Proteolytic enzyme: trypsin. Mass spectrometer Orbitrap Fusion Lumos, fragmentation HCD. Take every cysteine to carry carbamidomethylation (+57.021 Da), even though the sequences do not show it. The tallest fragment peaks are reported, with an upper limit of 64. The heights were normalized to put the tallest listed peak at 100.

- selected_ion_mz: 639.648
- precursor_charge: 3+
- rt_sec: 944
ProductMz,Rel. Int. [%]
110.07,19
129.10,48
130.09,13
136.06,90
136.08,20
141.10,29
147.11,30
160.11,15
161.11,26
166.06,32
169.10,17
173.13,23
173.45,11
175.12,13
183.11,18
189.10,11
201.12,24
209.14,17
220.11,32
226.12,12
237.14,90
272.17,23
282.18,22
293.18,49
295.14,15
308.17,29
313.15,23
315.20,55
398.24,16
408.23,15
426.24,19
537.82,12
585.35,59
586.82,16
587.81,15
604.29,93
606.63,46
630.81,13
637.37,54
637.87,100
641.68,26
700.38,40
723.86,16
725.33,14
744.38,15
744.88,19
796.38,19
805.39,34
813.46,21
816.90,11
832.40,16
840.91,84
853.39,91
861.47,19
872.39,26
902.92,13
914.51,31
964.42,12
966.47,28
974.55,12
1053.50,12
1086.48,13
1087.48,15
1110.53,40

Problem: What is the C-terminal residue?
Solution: Lysine, written K.

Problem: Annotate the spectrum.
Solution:
237.14 b2
840.91 y15(2+)
585.35 y5
293.18 y5(2+)
129.10 y1-H2O
606.63 y16(3+)
700.38 y6
805.39 y14(2+)
914.51 y8
147.11 y1
308.17 b3
872.39 b8
813.46 y7
136.08 immonium Y
110.07 immonium H
796.38 y14-H2O(2+)
209.14 a2
723.86 y13(2+)
1087.48 b10-H2O isotope
1086.48 b10-H2O
130.09 y1-NH3

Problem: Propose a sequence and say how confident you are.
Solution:
1. VHAYTGDQMTLDGPQRK	0.99